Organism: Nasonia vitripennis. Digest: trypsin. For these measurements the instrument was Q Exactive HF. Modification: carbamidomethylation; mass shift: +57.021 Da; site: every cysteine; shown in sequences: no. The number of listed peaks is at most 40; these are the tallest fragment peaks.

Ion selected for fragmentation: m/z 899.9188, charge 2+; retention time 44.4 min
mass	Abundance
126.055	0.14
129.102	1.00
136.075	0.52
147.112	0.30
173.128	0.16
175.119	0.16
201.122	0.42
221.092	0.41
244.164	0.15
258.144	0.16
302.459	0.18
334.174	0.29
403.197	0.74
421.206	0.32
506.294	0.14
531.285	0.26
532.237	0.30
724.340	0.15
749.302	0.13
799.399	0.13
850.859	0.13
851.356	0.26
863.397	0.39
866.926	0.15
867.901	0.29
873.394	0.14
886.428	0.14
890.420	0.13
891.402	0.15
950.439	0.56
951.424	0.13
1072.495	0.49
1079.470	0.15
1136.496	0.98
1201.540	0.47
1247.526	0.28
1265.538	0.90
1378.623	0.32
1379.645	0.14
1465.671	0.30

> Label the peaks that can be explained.
147.112 is y1 +K, 531.285 is y5, 863.397 is y8 +GQM[+15.9949], 950.439 is y9 +S, 1079.470 is y10 +E, 1136.496 is y11 +G, 1265.538 is y12 +E, 1378.623 is y13 +I, 221.092 is b2 +YG, 334.174 is b3 +L, 421.206 is b4 +S, 129.102 is y1-H2O, 799.399 is y8-CH4SO, 1072.495 is y11-CH4SO, 1201.540 is y12-CH4SO, 1247.526 is y12-H2O, 403.197 is b4-H2O, 891.402 is precursor-NH3^2+, 173.128 is int. LS-CO, 201.122 is int. LS, 258.144 is int. GLS, 136.075 is imm(Y)

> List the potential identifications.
{"YGLSIEGESGQM[+15.9949]NGNVK": "confident, 99%"}

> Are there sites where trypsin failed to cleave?
None.